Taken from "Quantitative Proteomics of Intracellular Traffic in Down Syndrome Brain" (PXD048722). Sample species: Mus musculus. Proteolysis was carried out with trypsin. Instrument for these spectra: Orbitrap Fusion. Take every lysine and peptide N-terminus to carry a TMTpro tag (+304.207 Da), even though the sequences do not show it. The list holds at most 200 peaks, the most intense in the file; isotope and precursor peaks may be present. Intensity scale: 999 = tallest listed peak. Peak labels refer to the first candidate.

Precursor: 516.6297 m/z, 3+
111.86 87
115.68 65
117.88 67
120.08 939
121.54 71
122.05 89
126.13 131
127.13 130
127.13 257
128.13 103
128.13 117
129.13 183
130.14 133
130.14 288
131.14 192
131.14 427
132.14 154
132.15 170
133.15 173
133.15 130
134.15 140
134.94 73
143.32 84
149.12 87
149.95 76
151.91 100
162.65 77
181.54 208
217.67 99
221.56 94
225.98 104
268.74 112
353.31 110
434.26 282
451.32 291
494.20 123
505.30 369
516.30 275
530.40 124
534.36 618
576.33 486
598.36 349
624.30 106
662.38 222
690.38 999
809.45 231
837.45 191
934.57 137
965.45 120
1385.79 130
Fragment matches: 451.32 y1 +K, 598.36 y2 +M(+15.99), 434.26 b1 +E, 505.30 b2 +A, 576.33 b3 +A, 690.38 b4 +N, 837.45 b5 +F, 534.36 y2-CH4SO, 662.38 a4, 809.45 a5, 120.08 imm(F), 126.13 reporter ion, 127.13 reporter ion, 127.13 reporter ion, 128.13 reporter ion, 128.13 reporter ion, 129.13 reporter ion, 130.14 reporter ion, 130.14 reporter ion, 131.14 reporter ion, 131.14 reporter ion, 132.14 reporter ion, 132.15 reporter ion, 133.15 reporter ion, 133.15 reporter ion, 134.15 reporter ion
Leading candidate: EAANFIM(+15.99)K
Assignment confidence: confident
Precursor error: -0.1 ppm; Share of listed intensity explained: 75%; Bond coverage: 7 of 7; Precursor neutral mass: 1546.867 Da; Order taken from the database: none